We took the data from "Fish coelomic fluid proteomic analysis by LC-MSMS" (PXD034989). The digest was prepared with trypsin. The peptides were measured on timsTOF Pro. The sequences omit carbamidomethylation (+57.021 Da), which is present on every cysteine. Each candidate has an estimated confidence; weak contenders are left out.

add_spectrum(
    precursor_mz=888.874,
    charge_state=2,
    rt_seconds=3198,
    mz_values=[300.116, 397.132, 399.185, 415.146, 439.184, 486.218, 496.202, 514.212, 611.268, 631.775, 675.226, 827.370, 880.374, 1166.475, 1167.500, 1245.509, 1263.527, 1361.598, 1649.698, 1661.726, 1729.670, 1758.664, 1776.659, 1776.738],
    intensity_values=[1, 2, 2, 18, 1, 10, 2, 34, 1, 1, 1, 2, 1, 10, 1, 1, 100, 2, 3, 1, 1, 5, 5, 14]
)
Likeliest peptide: DPSDVPPEDEDFMQR
Assignment confidence: 90%
Alternatives: n/a
Monoisotopic mass: 1775.7308 Da; Explained intensity: 90%; Order taken from the database: P2-S3, P7-R15
Ions assigned: 1263.527 y10, 514.212 b5, 415.146 b4, 1776.738 prec, 486.218 a5, 1166.475 y9, 397.132 b4-H2O, 496.202 b5-H2O, 399.185 PSDV internal, 439.184 PPED internal, 611.268 b6, 1661.726 y14, 1245.509 y10-H2O, 300.116 b3